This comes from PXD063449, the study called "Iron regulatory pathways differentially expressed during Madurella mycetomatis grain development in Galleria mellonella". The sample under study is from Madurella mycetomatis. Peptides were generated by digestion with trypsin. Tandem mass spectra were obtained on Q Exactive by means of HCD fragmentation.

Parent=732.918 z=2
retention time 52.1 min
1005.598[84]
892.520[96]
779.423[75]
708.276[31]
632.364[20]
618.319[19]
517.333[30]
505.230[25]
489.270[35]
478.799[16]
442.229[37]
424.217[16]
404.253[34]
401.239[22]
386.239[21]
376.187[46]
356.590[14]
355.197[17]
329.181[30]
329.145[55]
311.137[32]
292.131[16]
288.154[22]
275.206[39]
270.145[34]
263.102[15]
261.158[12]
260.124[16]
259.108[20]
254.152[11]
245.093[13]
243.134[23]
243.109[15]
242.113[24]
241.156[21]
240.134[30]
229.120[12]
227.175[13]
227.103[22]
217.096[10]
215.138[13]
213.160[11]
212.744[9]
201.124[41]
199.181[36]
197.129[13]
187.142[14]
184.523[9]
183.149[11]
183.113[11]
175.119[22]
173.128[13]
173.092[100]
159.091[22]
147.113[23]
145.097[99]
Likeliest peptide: TASSIIIFDLEKK
Confidence: 99%
Calculated mass: 1463.8235 Da; Explained intensity: 72%; Bonds covered: 10 of 12; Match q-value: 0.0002; Taxon: Madurella mycetomatis
Peak identities: a2 = 145.097 | y1 = 147.113 | b2 = 173.092 | internal SI-CO = 173.128 | internal SI-H2O = 183.113 | internal II-CO = 199.181 | internal SI = 201.124 | internal LE-CO = 215.138 | internal II = 227.175 | internal DL = 229.120 | b3-H2O = 242.113 | internal LE = 243.134 | b3 = 260.124 | internal IF = 261.158 | internal FD = 263.102 | internal SSI-H2O = 270.145 | y2 = 275.206 | internal SSI = 288.154 | b4-H2O = 329.145 | internal IFD = 376.187 | y3-H2O = 386.239 | internal SSII = 401.239 | y3 = 404.253 | b5-H2O = 442.229 | internal IIFD = 489.270 | internal FDLE = 505.230 | y4 = 517.333 | y5 = 632.364 | y6 = 779.423 | y7 = 892.520 | y8 = 1005.598